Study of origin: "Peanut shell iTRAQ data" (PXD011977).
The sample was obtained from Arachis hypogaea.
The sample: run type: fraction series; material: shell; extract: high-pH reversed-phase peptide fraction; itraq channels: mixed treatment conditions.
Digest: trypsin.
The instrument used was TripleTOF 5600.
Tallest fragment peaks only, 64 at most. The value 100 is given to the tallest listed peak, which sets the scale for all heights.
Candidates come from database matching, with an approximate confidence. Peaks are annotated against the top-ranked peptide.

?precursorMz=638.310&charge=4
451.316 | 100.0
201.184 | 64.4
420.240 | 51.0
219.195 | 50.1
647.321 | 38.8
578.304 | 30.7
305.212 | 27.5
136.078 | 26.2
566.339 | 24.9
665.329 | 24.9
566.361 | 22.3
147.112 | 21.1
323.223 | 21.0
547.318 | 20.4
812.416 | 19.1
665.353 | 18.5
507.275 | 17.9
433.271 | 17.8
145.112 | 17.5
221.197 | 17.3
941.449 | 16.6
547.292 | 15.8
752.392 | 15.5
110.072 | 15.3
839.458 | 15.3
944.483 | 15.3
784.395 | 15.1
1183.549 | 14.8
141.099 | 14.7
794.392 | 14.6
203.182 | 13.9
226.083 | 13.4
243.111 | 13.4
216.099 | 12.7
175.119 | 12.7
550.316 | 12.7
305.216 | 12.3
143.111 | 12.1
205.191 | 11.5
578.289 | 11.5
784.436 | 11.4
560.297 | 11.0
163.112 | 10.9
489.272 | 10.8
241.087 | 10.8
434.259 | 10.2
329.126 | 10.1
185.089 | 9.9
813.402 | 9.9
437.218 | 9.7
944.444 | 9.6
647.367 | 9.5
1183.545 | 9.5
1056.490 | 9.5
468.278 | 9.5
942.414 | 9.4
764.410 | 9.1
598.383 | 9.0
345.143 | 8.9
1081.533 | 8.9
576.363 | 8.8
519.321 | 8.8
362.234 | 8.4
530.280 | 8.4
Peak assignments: 451.316 (y1 +K[iTRAQ8plex]); 566.339 (y2 +D); 839.458 (y5 +SDA); 420.240 (b1 +[iTRAQ8plex]-D); 507.275 (b2 +S); 578.304 (b3 +A); 665.353 (b4 +S); 812.416 (b5 +F); 941.449 (b6 +E); 1183.549 (b8 +NQ); 560.297 (b3-H2O); 647.321 (b4-H2O); 794.392 (b5-H2O); 550.316 (a3); 345.143 (int. SQE); 305.212 (tag ion)
Peptide candidates:
* [iTRAQ8plex]-DSASFENQLSQEASDADK[iTRAQ8plex] (confidence 99%)
Modified residues: an iTRAQ 8-plex tag on the N-terminus and an iTRAQ 8-plex tag on K18 | Monoisotopic mass: 2549.2343 Da | Bonds covered: 10 of 17 | Precursor neutral mass: 2549.211 Da | Order taken from the database: N7-Q8, L9-A13, S14-A16